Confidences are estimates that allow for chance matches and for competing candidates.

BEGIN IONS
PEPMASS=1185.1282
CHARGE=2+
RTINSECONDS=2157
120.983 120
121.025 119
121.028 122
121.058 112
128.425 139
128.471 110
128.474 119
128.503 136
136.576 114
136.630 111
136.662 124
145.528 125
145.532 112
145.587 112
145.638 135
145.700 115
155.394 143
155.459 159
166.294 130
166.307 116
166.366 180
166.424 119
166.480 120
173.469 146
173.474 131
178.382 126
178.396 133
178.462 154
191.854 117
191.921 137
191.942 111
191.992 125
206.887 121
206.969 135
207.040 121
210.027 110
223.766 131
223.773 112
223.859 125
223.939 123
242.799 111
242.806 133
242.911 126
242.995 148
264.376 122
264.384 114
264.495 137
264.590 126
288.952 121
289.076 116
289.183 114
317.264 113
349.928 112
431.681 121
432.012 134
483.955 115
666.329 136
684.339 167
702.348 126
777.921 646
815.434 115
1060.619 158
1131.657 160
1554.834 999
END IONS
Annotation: y9 at 1060.619, y10 +A at 1131.657, y14 at 1554.834, y14²⁺ at 777.921, b6 at 702.348, b7 +L at 815.434, b6-H2O at 684.339
ID: TTIAEWLPPNDAPSIIQYIAR (0.60)
Measured neutral mass: 2368.242 Da

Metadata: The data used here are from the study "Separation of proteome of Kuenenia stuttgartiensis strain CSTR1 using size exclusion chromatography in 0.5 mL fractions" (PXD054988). Species sampled: Candidatus Kuenenia stuttgartensis. The sample: run type: fraction series; strain: CSTR1; material: cell extract; extract: size exclusion fraction F3 (0.5 mL); fraction: F3. Cleaved with trypsin. Data were collected with HCD fragmentation on Orbitrap Fusion.